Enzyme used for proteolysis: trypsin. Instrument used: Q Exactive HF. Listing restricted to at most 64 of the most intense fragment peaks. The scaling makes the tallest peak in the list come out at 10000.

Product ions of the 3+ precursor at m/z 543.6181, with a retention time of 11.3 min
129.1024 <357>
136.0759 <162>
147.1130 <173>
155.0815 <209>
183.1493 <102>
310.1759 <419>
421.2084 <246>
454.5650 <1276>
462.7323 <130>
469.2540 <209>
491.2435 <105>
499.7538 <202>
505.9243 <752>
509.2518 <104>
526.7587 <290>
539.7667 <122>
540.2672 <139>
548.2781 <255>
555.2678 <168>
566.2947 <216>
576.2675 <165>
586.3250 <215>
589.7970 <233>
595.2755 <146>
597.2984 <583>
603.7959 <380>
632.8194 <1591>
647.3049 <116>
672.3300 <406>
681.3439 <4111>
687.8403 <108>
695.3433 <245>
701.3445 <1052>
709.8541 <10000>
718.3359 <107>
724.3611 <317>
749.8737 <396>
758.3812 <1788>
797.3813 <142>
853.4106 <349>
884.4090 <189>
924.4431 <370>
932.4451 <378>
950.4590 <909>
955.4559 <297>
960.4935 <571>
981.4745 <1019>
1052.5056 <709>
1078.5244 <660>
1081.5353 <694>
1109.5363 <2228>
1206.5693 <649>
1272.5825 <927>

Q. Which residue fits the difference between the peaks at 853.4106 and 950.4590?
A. Peak-to-peak difference 97.0484; matches proline (P), residue mass 97.0528.

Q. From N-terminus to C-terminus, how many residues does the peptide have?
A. Residues: 15.

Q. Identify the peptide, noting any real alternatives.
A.
1. LPGPASRPEGTQQYK: 0.99

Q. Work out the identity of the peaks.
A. y13 2+ at 709.8541 | y12 2+ at 681.3439 | y14 2+ at 758.3812 | y11 2+ at 632.8194 | y12 3+ at 454.5650 | y13-NH3 2+ at 701.3445 | y8 at 950.4590 | y14 3+ at 505.9243 | y10 2+ at 597.2984 | y2 at 310.1759 | y14-NH3 2+ at 749.8737 | y8-H2O at 932.4451 | y1-H2O at 129.1024 | y7 at 853.4106 | y6 at 724.3611 | y3-NH3 at 421.2084 | y4 at 566.2947 | internal PG at 155.0815 | y1 at 147.1130 | Y immonium at 136.0759 | a2 at 183.1493